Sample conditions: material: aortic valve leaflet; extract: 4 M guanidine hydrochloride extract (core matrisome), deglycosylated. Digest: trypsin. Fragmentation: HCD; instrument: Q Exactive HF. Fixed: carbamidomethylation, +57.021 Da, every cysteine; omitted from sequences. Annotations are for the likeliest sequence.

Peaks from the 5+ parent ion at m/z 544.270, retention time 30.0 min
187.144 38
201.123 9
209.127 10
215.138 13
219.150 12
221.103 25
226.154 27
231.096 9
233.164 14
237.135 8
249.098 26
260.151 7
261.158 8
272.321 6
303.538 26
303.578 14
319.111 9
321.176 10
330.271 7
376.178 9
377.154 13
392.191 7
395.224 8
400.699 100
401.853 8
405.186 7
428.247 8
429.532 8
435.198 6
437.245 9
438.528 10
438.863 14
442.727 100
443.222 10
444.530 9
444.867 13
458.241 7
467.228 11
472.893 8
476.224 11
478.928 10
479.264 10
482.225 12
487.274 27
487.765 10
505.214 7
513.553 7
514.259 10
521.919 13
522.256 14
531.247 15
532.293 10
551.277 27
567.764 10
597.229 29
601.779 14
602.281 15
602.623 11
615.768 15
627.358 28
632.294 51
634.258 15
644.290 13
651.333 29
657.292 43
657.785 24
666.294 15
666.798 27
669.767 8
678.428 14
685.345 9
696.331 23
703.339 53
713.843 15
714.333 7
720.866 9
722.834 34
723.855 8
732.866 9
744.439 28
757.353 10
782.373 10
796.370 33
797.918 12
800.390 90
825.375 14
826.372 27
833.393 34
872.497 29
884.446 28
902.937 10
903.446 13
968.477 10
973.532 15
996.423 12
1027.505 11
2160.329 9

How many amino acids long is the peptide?
It contains 26 residues.

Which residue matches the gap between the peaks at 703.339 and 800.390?
Gap of 97.051 observed, consistent with residue mass 97.053 for proline (P).

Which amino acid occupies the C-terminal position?
K (lysine).

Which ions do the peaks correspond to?
221.103 a(2), 249.098 b(2), 321.176 y(3), 377.154 b(3), 392.191 y(8)-NH3(2+), 400.699 y(8)(2+), 435.198 internal-AEHP, 444.530 b(12)(3+), 444.867 b(12)(3+) 13C, 458.241 y(4), 482.225 b(13)(3+), 505.214 b(5), 514.259 y(11)(2+), 531.247 b(14)(3+), 602.281 b(17)(3+), 615.768 b(11)(2+), 632.294 y(6), 634.258 b(6), 657.292 b(12)-H2O(2+), 657.785 b(12)-NH3(2+), 666.294 b(12)(2+), 685.345 y(14)-NH3(2+), 703.339 y(7), 713.843 b(13)-H2O(2+), 714.333 b(13)-NH3(2+), 722.834 b(13)(2+), 782.373 y(8)-H2O, 796.370 b(14)(2+), 800.390 y(8), 902.937 b(17)(2+), 903.446 b(17)(2+) 13C, 996.423 b(9), 1027.505 y(11)

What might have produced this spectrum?
1) (-17.03)-QHQGAEHPQPHTLFVGGLPASSHSSK, 99%

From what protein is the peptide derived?
Laminin subunit alpha-5 (LAMA5, O15230), residues 3455 to 3480.